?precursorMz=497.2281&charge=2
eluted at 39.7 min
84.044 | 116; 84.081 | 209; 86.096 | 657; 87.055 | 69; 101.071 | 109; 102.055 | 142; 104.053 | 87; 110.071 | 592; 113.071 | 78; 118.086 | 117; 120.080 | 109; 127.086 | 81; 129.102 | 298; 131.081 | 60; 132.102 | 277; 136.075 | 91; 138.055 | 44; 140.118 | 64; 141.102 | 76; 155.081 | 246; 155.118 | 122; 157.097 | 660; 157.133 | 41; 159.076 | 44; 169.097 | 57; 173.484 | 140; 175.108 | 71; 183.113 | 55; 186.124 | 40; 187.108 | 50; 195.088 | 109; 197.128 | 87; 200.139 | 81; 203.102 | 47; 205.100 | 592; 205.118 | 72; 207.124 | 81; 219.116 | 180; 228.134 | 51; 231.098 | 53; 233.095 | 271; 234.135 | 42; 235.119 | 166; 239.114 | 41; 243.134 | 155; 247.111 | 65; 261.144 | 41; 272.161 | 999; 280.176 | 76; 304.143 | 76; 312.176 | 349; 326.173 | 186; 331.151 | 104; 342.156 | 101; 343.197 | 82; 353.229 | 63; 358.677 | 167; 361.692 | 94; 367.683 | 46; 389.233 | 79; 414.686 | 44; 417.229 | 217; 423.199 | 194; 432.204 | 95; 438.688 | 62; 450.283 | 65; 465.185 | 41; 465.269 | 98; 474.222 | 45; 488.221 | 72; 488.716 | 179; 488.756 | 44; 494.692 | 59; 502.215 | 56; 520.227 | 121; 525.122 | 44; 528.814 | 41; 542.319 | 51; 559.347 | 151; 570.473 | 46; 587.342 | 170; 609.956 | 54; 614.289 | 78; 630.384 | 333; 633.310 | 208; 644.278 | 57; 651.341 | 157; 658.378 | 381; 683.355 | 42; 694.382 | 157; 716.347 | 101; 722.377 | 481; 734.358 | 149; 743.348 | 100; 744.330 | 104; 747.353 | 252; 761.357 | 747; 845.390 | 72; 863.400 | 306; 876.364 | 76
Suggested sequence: TMFGHTNSV
Assignment confidence: 0.90
Mods: none
Mass error: +3.1 ppm
Bond coverage: 4 of 8
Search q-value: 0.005
Peaks accounted for:
y7 761.357
imm. H 110.071
a2 205.100
b2 233.095
precursor-NH3++ 488.716
y1 118.086
imm. F 120.080
y7-NH3 744.330
FGH internal 342.156
y7-H2O 743.348
imm. M 104.053
y6 614.289
b8 876.364
y2 205.118
precursor-H2O++ 488.221
imm. N 87.055
b8++ 438.688
y2-H2O 187.108

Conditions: The sample analysed here came from Homo sapiens. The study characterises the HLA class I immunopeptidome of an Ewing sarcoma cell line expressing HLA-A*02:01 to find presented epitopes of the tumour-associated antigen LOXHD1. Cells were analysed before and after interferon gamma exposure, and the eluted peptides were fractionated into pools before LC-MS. Sample conditions: run type: fraction series; strain: SK-N-MC expressing HLA-A*02:01; material: cells; health: Ewing sarcoma; treatment: interferon gamma; dose: 100 IU/mL; time: 24 h; extract: HLA class I peptides (bb7.2 immunoprecipitation); fraction: 5. The peptides were analyzed without enzymatic digestion. Fragmentation by HCD; spectra measured on Orbitrap Fusion.